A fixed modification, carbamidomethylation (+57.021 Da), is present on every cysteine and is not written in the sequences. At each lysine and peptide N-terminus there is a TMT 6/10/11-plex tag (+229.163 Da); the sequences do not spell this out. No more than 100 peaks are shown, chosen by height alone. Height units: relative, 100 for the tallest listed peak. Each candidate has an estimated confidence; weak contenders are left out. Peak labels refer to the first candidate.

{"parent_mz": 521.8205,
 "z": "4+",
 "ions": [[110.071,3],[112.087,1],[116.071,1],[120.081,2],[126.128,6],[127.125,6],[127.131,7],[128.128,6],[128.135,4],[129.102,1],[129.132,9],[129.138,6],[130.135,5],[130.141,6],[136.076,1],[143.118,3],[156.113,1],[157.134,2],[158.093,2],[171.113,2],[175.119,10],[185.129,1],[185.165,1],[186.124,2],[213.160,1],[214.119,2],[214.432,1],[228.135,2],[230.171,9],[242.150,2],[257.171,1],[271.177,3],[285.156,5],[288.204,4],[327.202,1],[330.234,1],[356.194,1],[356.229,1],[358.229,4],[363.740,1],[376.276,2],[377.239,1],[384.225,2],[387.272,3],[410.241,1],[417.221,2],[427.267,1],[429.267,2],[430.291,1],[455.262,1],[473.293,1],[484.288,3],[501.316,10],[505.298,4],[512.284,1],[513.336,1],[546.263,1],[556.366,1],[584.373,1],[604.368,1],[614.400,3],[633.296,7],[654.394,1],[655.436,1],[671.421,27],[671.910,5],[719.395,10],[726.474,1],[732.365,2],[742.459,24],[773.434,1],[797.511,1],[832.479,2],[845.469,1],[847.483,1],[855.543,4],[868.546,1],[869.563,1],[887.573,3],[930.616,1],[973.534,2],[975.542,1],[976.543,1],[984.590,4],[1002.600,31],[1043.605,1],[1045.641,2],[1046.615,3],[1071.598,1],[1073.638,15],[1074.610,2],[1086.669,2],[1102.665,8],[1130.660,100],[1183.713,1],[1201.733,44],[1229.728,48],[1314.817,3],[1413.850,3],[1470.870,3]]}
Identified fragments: imm R-17 at 112.087; reporter at 126.128; reporter at 127.125; reporter at 127.131; reporter at 128.128; reporter at 128.135; reporter at 129.132; reporter at 129.138; reporter at 130.135; reporter at 130.141; int GL-28 at 143.118; int IA-28 at 157.134; y1-17 at 158.093; int GL at 171.113; y1 at 175.119; int IA at 185.129; int VI-28 at 185.165; int NV-28 at 186.124; int VI at 213.160; int NV at 214.119; int LN at 228.135; cleaved tag at 230.171; int IAG at 242.150; y2-17 at 271.177; int GLN at 285.156; y2 at 288.204; int LNV at 327.202; a1 at 330.234; int AGLN at 356.194; b1 at 358.229; int GLNV at 384.225; y3 at 387.272; b2 at 429.267; int KD at 473.293; y4-17 at 484.288; y4 at 501.316; y5 at 614.400; y6-17 at 654.394; y6 at 671.421; b9^2 at 671.910; y7 at 742.459; y8 at 855.543; b4-18 at 869.563; b4 at 887.573; b5-18 at 984.590; b5 at 1002.600; a6 at 1045.641; b6 at 1073.638; a7 at 1102.665; b7 at 1130.660; a8 at 1201.733; b8 at 1229.728; b10 at 1413.850; b11 at 1470.870
Likeliest peptide: QATKDAGVIAGLNVLR
Estimated confidence: 99%
Modifications: only the fixed ones
Chemical formula: C86[13C]8H164N24[15N]2O26
Theoretical neutral mass: 2083.2519 Da
Mass error: +0.5 ppm
Share of listed intensity explained: 86%
Stretches of unproven order: T3-K4

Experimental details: Sampled organism(s): Homo sapiens. The sample: strain: iPSC line with NKX2-1 GFP and SFTPC tdTomato reporters; material: iPSC-derived alveolar epithelial type 2 cells; genotype: doxycycline-inducible KRAS G12D in AAVS1; extract: whole proteome; tmt mix: doxycycline vs vehicle. For digestion, trypsin was used. Note that the instrument was Q Exactive HF-X. Charge deconvolution was applied to those fragments whose charge was readable.